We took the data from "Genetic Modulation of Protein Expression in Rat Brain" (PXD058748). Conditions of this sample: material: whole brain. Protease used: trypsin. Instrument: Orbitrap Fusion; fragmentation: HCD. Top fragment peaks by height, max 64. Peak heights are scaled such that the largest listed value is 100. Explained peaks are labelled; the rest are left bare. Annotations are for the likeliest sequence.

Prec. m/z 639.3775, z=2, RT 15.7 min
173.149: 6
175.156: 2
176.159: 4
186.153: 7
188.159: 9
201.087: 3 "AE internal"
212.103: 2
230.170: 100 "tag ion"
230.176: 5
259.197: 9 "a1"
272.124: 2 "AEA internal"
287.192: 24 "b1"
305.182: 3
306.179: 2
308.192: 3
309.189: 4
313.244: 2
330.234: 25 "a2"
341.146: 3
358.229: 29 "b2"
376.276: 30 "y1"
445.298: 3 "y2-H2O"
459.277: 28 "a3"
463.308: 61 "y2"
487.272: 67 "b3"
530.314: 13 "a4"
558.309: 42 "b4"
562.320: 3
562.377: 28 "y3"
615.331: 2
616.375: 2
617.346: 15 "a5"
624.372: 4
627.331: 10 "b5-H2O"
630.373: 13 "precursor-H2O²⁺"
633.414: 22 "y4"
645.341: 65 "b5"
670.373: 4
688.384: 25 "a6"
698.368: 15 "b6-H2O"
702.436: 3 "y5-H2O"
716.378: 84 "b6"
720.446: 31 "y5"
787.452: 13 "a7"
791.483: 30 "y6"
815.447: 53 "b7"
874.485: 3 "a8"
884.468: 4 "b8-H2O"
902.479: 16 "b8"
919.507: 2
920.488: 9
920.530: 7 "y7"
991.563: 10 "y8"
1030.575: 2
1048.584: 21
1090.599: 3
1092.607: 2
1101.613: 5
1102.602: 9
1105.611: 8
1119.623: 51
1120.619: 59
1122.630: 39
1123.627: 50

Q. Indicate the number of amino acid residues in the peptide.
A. 9 residues long.

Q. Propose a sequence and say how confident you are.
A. (tmt)-GAEASAVSK(tmt)
Estimated probability: 99%

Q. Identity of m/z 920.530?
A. m/z: 920.530 | Ion: y7 | Description: the last 7 residues (EASAVSK), charge 1+

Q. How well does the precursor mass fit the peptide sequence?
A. The calculated m/z is 639.3769, so the error is +0.9 ppm.

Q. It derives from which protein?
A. MARCKS-related protein (Marcksl1, Q9EPH2), residues 158 to 166.

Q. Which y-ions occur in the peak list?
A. y1, y2, y3, y4, y5, y6, y7 and y8.